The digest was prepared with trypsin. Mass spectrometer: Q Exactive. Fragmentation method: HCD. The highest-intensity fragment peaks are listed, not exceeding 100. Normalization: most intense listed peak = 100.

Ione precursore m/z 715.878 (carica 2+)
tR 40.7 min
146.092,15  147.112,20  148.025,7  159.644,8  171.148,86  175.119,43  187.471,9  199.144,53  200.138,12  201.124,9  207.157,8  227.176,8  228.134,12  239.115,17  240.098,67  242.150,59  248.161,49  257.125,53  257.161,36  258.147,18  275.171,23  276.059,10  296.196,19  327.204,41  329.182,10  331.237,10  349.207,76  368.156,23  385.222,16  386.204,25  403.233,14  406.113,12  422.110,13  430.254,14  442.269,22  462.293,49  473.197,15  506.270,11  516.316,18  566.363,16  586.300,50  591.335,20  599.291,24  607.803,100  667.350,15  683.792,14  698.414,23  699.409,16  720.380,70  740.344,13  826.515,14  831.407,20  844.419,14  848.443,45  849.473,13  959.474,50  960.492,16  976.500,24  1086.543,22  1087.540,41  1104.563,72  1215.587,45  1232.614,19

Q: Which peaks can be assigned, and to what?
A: 147.112 (y1 +K) | 248.161 (y2 +T) | 349.207 (y3 +T) | 462.293 (y4 +I) | 591.335 (y5 +E) | 720.380 (y6 +E) | 848.443 (y7 +Q) | 976.500 (y8 +Q) | 1104.563 (y9 +Q) | 1232.614 (y10 +Q) | 199.144 (b2 +VV) | 327.204 (b3 +Q) | 831.407 (y7-NH3) | 959.474 (y8-NH3) | 1086.543 (y9-H2O) | 1215.587 (y10-NH3) | 607.803 (y10-H2O++) | 171.148 (a2) | 200.138 (int. VQ-CO) | 228.134 (int. VQ) | 257.125 (int. QQ)

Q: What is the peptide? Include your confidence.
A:
#1 VVQQQQEEITTK | 99%

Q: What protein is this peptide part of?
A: Integrator complex subunit 4 (Ints4, A0ABK0M8R3), residues 16 to 27.

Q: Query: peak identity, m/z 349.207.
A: The ion observed at m/z 349.207 is y3. It represents the last 3 residues (TTK), charge 1+.